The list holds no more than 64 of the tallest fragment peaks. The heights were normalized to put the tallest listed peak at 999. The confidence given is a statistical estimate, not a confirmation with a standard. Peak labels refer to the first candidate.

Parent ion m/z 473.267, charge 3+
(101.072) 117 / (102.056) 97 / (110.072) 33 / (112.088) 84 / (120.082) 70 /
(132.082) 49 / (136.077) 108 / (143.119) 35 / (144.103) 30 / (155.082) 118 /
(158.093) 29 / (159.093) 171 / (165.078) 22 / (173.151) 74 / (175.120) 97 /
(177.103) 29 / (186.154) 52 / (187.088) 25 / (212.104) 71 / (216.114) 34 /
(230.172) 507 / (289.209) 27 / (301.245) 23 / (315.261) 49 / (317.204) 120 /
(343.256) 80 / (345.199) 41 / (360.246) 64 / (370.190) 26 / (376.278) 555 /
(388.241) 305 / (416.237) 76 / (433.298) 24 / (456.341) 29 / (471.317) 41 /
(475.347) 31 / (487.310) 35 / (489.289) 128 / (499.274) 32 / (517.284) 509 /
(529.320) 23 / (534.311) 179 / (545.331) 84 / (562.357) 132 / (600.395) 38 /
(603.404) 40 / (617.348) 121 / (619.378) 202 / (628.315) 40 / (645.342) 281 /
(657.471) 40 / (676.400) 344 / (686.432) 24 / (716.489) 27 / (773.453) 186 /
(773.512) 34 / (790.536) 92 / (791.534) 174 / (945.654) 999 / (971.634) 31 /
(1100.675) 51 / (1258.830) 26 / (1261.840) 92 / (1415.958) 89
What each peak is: imm Q = 101.072; imm E = 102.056; internal PG = 155.082; imm W = 159.093; internal PGG = 212.104; intact tag = 230.172; a1+ = 289.209; b1+ = 317.204; a2+ = 360.246; y1+ = 376.278; b2+ = 388.241; a3+ = 489.289; b3-H2O+ = 499.274; b3+ = 517.284; y2-NH3+ = 545.331; y2+ = 562.357; a4+ = 617.348; y3+ = 619.378; b4-NH3+ = 628.315; b4+ = 645.342; y4+ = 676.400; y5+ = 773.453
Candidate: [+229.1629]-SAEQPGGWK[+229.1629] (confidence 99%)
Calculated mass: 1416.7767 Da | From protein: Flavohemoprotein (hmp, P39662) | Residues: 144-152 | Taxon: Cupriavidus necator | Observed mass: 1416.779 Da

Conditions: Organism(s): Cupriavidus necator H16. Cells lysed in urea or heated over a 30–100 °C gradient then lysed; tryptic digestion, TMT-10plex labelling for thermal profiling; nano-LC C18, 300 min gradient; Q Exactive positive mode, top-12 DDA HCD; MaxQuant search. The sample: strain: H16; material: cells. Enzyme: trypsin. The instrument in this experiment was Q Exactive. Peaks come from MaxQuant's processed lists, in which most multiply charged fragments are given as 1+.